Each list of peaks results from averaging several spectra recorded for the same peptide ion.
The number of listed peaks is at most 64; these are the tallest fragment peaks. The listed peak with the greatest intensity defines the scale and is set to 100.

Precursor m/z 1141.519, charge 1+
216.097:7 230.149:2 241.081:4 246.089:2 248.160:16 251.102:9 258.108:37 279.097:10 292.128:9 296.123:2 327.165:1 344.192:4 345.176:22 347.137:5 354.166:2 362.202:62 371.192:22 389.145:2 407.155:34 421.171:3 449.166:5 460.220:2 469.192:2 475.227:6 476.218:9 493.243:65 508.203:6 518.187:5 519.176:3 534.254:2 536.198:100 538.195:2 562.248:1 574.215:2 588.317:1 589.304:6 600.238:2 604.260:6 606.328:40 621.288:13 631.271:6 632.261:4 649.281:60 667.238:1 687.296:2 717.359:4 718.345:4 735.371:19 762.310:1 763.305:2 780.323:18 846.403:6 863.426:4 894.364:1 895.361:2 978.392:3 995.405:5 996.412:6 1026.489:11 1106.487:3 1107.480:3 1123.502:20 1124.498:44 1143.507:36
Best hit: DYQELMNTK (confident)
PTMs: none | Matched intensity: 87%
What each peak is: 536.198 [b4] | 493.243 [y4] | 362.202 [y3] | 649.281 [b5] | 1124.498 [precursor-NH3] | 606.328 [y5] | 258.108 [QE internal] | 407.155 [b3] | 371.192 [QEL internal] | 1123.502 [precursor-H2O] | 735.371 [y6] | 780.323 [b6] | 248.160 [y2] | 621.288 [a5] | 1026.489 [y8] | 279.097 [b2] | 476.218 [y4-NH3] | 251.102 [a2] | 292.128 [YQ internal] | 216.097 [NT internal] | 589.304 [y5-NH3] | 846.403 [y7-NH3] | 508.203 [a4] | 475.227 [y4-H2O] | 631.271 [b5-H2O] | 996.412 [b8 M+1] | 995.405 [b8] | 347.137 [MNT internal] | 518.187 [b4-H2O] | 718.345 [y6-NH3] | 863.426 [y7] | 717.359 [y6-H2O] | 344.192 [y3-H2O] | 519.176 [b4-NH3] | 421.171 [YQE internal] | 978.392 [b8-NH3] | 460.220 [LMNT internal] | 246.089 [MN internal] | 230.149 [y2-H2O] | 534.254 [YQEL internal] | 895.361 [b7 M+1] | 894.364 [b7] | 588.317 [y5-H2O] | 762.310 [b6-H2O]

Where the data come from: Organism of origin: Homo sapiens. Precursors were fragmented using HCD.